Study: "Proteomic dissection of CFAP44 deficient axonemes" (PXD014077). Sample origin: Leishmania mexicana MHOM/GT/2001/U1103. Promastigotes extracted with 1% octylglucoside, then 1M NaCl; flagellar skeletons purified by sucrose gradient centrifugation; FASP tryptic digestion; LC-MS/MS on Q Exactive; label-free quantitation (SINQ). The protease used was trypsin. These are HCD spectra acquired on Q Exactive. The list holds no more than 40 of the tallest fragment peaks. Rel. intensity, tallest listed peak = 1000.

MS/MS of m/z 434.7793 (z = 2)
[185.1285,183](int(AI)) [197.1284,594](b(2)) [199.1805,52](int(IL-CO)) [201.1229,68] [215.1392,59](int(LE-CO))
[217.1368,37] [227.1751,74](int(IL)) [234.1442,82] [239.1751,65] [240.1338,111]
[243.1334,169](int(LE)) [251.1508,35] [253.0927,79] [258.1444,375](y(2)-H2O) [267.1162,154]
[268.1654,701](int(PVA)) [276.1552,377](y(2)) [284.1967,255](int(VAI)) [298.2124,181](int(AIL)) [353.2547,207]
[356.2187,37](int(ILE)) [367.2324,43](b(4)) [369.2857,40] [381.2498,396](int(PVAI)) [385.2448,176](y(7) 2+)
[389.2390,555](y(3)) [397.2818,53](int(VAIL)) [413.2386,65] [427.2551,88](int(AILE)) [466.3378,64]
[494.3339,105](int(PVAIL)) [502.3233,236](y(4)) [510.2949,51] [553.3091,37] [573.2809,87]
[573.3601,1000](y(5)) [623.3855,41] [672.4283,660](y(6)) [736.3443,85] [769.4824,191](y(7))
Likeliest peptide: VPVAILEK
Assignment confidence: very strong, 99%
Lower-ranked matches: none
Modified residues: none; Formula: C41H73N9O11; Theoretical neutral mass: 867.5430 Da; Precursor error: +1.3 ppm; Protein: Uncharacterized protein (LMXM_16_0520, E9AQL0); Location: 55-62; Taxon: Leishmania mexicana; Precursor neutral mass: 867.544 Da; Residues whose order the peaks leave open: E7-K8